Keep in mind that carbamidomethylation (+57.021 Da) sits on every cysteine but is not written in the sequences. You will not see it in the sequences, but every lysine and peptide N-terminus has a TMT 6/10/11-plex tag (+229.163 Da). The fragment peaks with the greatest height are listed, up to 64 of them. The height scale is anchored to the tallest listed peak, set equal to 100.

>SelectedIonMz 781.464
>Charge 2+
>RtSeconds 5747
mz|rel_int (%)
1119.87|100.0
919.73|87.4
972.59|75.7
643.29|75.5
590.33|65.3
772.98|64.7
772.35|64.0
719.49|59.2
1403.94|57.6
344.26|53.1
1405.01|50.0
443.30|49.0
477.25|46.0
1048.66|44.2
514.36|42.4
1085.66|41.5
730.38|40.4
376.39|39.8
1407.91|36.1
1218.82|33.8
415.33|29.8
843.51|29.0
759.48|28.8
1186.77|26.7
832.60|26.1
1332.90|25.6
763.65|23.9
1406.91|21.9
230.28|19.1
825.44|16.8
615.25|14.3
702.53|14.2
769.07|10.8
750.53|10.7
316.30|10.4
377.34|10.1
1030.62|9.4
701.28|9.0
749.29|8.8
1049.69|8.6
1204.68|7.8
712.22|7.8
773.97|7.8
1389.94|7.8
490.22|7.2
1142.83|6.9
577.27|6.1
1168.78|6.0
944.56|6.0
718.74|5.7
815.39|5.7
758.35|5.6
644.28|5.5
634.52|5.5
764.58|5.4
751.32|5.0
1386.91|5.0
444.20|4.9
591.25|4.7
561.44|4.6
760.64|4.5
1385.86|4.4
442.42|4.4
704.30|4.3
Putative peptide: NVAESIELTK
P(correct): 99%
Not ruled out: n/a
Mods: only the fixed ones
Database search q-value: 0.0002
From protein: Uncharacterized protein (PAPYR_10404, A0ABQ8U614)
Position in protein: 440-449
Species: Paratrimastix pyriformis
Observed mass: 1560.913 Da
Assigned peaks:
- 316.30: a1
- 344.26: b1
- 376.39: y1
- 377.34: y1 13C
- 415.33: a2
- 443.30: b2
- 444.20: b2 13C
- 477.25: y2
- 514.36: b3
- 590.33: y3
- 591.25: y3 13C
- 643.29: b4
- 644.28: b4 13C
- 702.53: y4-NH3 or a5
- 719.49: y4
- 730.38: b5
- 772.35: parent-H2O++
- 825.44: b6-H2O
- 832.60: y5
- 843.51: b6
- 919.73: y6
- 944.56: a7
- 972.59: b7
- 1030.62: y7-H2O
- 1048.66: y7
- 1049.69: y7 13C
- 1085.66: b8
- 1119.87: y8
- 1168.78: b9-H2O
- 1186.77: b9
- 1218.82: y9

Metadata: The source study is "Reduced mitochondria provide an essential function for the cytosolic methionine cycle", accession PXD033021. This sample is of Paratrimastix pyriformis origin. Conditions of this sample: material: cells; tmt channels: differential centrifugation subcellular fractions (LOPIT). Protease used: trypsin. MS instrument: Orbitrap Fusion | fragmentation: CID. Fragment m/z values are accurate only to about 0.5.